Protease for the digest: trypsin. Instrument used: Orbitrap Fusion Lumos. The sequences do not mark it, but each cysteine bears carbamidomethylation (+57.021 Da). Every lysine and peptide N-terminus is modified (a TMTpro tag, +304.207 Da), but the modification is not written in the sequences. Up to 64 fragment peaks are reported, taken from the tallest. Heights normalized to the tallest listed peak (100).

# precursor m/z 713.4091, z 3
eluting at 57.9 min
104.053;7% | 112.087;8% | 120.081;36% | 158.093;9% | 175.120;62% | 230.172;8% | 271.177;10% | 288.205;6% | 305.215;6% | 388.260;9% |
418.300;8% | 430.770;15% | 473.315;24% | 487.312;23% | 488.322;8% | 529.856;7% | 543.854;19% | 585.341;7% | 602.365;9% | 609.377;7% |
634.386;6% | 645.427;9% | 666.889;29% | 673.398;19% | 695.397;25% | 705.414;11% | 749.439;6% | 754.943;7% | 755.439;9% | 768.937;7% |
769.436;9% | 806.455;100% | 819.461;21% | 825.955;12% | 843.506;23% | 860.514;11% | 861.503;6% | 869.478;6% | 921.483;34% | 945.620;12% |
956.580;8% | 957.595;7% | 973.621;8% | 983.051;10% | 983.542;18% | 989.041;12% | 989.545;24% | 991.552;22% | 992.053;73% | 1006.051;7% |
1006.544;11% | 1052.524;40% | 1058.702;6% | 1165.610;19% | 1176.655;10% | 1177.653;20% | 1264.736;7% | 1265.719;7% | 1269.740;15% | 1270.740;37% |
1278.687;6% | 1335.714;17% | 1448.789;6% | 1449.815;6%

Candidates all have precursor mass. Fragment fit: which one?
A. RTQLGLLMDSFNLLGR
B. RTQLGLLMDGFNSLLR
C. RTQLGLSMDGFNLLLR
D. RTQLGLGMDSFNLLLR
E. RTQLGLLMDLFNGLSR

B
The matched b and y ions number 15 for A, 22 for B, 11 for C, 11 for D and 15 for E.

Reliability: 99%
Assignments: 806.46 is y7 | 175.12 is y1 | 1052.52 is y9 | 120.08 is imm(F) | 921.48 is y8 | 666.89 is b9^2+ | 695.40 is b10^2+ | 843.51 is b5-NH3 | 487.31 is b6^2+ | 673.40 is b3-NH3 | 543.85 is b7^2+ | 1165.61 is y10 | 1335.71 is y12 | 430.77 is b5^2+ | 825.96 is b12^2+ | 945.62 is a6 | 271.18 is y2-NH3 | 602.37 is y5 | 769.44 is b11^2+ iso1 | 158.09 is y1-NH3 | 112.09 is imm(R-NH3) | 973.62 is b6 | 488.32 is y4 | 956.58 is b6-NH3 | 768.94 is b11^2+ | 104.05 is imm(M) | 585.34 is y5-NH3 | 609.38 is b8^2+ | 1448.79 is y13 | 749.44 is y6 | 1278.69 is y11 | 305.22 is cleaved tag | 869.48 is b13^2+ | 288.21 is y2